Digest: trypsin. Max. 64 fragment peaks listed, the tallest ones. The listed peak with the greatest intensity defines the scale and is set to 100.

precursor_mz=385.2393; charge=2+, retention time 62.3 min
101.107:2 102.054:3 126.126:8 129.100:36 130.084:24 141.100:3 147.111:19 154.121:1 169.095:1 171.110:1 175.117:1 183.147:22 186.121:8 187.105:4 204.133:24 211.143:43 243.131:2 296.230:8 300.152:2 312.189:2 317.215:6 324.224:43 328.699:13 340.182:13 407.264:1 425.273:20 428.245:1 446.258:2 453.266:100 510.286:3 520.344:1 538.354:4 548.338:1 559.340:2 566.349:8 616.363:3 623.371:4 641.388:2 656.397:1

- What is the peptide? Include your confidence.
  1) LPEILGK	99%

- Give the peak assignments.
    101.107 immonium K
  102.054 immonium E
  129.100 y1-H2O+
  130.084 y1-NH3+
  147.111 y1+
  171.110 internal LG
  183.147 a2+
  186.121 y2-H2O+
  187.105 y2-NH3+
  204.133 y2+
  211.143 b2+
  243.131 internal EI
  312.189 a3+
  317.215 y3+
  328.699 y6++
  340.182 b3+
  425.273 a4+
  453.266 b4+
  510.286 internal PEILG
  538.354 a5+
  548.338 b5-H2O+
  559.340 y5+
  566.349 b5+
  623.371 b6+
  656.397 y6+